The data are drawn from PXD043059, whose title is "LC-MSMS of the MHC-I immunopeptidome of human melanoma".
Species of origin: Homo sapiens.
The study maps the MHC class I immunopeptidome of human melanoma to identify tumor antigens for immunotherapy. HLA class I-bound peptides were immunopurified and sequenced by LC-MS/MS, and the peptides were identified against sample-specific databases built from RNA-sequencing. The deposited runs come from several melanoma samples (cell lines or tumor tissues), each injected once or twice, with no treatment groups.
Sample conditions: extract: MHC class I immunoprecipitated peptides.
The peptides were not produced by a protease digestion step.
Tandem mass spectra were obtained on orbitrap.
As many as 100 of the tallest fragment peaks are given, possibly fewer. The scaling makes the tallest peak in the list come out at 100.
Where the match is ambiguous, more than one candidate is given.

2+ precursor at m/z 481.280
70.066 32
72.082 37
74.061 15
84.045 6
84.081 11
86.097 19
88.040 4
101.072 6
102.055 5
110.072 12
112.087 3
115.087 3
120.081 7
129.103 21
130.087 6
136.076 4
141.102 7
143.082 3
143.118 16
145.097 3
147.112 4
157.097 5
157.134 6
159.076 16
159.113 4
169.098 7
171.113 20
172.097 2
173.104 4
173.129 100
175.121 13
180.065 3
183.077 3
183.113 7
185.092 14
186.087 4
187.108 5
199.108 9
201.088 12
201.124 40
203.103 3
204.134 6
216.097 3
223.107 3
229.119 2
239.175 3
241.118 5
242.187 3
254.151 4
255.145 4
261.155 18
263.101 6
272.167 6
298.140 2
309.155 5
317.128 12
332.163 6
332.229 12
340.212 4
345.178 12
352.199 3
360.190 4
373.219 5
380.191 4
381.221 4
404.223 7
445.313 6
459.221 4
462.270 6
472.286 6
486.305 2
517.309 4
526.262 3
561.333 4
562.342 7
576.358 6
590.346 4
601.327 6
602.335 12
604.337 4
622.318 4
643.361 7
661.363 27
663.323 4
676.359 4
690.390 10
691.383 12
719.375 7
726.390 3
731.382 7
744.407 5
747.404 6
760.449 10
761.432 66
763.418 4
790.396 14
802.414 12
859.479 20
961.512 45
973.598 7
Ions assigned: y1 at 147.112; y2 at 204.134; y3 at 332.229; y4 at 445.313; y5 at 576.358; y6 at 690.390; y7 at 761.432; y7^2+ at 381.221; b2 at 201.124; y1-18 at 129.103; y1-17 at 130.087; y2-17 at 187.108; y7-17 at 744.407; b2-18 at 183.113; b3-18 at 254.151; a1 at 74.061; a2 at 173.129; int(ANM) at 317.128; imm(V) at 72.082; imm(K-17) at 84.081; imm(L/I) at 86.097
Suggested sequence: TVANMIKGK - near certain, 99%
Intensity explained: 40%
Bond coverage: 7 of 8
Observed mass: 960.545 Da